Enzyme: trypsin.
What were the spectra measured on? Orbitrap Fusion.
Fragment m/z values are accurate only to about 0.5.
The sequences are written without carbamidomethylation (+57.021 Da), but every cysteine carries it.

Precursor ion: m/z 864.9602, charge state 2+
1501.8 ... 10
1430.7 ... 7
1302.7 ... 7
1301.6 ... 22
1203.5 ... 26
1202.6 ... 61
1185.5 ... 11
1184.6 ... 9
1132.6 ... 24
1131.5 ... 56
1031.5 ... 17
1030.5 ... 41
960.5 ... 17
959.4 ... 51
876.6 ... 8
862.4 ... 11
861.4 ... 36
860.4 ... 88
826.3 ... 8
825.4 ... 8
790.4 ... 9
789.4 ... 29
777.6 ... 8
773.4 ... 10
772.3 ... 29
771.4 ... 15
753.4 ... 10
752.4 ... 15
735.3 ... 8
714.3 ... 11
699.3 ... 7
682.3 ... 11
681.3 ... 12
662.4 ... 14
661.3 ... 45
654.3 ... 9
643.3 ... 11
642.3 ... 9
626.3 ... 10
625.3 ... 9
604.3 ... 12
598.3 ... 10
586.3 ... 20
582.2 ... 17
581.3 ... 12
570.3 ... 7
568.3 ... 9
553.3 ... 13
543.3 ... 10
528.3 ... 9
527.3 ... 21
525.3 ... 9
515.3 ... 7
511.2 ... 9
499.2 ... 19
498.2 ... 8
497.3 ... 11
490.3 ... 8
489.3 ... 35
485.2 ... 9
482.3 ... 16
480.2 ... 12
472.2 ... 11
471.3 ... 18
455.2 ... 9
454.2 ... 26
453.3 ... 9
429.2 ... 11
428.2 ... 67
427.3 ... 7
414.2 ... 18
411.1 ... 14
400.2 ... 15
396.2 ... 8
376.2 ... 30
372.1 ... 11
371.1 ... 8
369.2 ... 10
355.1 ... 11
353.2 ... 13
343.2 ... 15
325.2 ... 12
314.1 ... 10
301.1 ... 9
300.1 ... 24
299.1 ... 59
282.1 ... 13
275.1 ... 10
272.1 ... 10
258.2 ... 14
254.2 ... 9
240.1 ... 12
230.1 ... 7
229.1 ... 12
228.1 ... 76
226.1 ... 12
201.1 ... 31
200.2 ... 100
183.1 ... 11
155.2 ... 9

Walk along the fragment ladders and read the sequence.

Given a precursor m/z of 864.9602 and a charge of 2+, the neutral mass equals 1727.906 Da.

y-ion series, C-terminus onward, starting at 19.018 (water plus a proton):
y2 275.1: +256.1 = a mass that would fit K/Q + K/Q
y3 376.2: +101.1 = T
y4 489.3: +113.1 = L/I
y5 604.3: +115.0 = D
y6 661.3: +57.0 = G
y7 789.4: +128.1 = K/Q
y8 860.4: +71.0 = A
y9 959.4: +99.0 = V
y10 1030.5: +71.1 = A
y11 1131.5: +101.0 = T
y12 1202.6: +71.1 = A
y13 1301.6: +99.0 = V
y14 1430.7: +129.1 = E
y15 1501.8: +71.1 = A
Last y ion to whole peptide (MH+): 227.1 = a gap (could be A + R, or K/Q + V, or L/I + N, in either order)

Stepping through the b ions from the N-terminus, beginning from a proton (1.007):
b2 228.1: +227.1 = a gap (could be A + R, or K/Q + V, or L/I + N, in either order)
b3 299.1: +71.0 = A
b4 428.2: +129.1 = E
b5 527.3: +99.1 = V
b6 598.3: +71.0 = A
b7 699.3: +101.0 = T

Partial sequence: [227.1 Da]AEVATAVA(K/Q)GDLT[256.1 Da]. L = Leu or Ile.

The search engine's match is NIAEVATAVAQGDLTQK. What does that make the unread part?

Gap 227.1 -> NI (227.127)
Gap 256.1 -> QK (256.154)
Total: 1727.905 Da calculated, 1727.906 Da from the precursor.

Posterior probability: 0.99
Annotation: a2 (200.2); y8 (860.4); b2 (228.1); b4 (428.2); y12 (1202.6); b3 (299.1); y11 (1131.5); y9 (959.4); y6 (661.3); y10 (1030.5); y8 M+1 (861.4); y4 (489.3); y3 (376.2); y7 (789.4); y7-NH3 (772.3); y12 M+1 (1203.5); y11 M+1 (1132.6); y13 (1301.6); b5 (527.3); y5-H2O (586.3); a5 (499.2); y4-H2O or y9-H2O++ (471.3); y9 M+1 (960.5); y10 M+1 (1031.5); b8-H2O (752.4); a4 (400.2); y7-H2O (771.4); y2-NH3 (258.2); y6 M+1 (662.4); b4-NH3 (411.1); b3-NH3 (282.1); b6-NH3 (581.3); y5 (604.3); b7-H2O (681.3); y9++ (480.2); b4 M+1 (429.2); y6-H2O (643.3); y2 (275.1); y15 (1501.8); y7-NH3 M+1 (773.4); b6 (598.3); y12-H2O (1184.6); b5 M+1 (528.3); y7 M+1 (790.4); y4 M+1 (490.3); a6 (570.3); y13 M+1 (1302.7); y14 (1430.7); b7 (699.3)